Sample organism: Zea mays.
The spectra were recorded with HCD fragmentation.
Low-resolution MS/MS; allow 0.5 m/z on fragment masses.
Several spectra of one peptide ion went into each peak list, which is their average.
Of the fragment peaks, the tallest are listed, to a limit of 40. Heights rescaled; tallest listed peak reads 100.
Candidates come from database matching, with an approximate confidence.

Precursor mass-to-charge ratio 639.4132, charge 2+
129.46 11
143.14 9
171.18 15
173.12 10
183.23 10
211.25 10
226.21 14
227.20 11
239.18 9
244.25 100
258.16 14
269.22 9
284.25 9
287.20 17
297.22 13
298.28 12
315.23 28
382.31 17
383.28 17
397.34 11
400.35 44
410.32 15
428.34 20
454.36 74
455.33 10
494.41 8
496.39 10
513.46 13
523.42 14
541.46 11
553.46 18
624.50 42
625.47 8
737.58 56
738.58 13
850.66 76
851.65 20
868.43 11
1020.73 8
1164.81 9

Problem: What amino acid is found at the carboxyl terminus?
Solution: Lysine [K].

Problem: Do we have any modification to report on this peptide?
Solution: No, none to report.

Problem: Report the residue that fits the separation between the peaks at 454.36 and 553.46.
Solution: Gap: 99.10 | Match: valine (V) | Residue mass: 99.07

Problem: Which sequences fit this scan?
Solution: LGSGILIAVPIPK
Match confidence: 99%

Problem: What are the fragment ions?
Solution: 244.25 y_2, 850.66 y_8, 454.36 y_4, 737.58 y_7, 400.35 a_5, 624.50 y_6, 315.23 b_4, 428.34 b_5, 851.65 y_8 13C, 553.46 y_5, 287.20 a_4, 171.18 b_2, 410.32 b_5-H2O, 226.21 y_2-H2O, 523.42 b_6-H2O, 258.16 b_3, 297.22 b_4-H2O, 513.46 a_6, 738.58 y_7 13C, 541.46 b_6, 455.33 y_4 13C, 143.14 a_2, 1164.81 y_12, 625.47 y_6 13C, 1020.73 y_10

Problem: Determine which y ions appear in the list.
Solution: y2, y4, y5, y6, y7, y8, y10 and y12.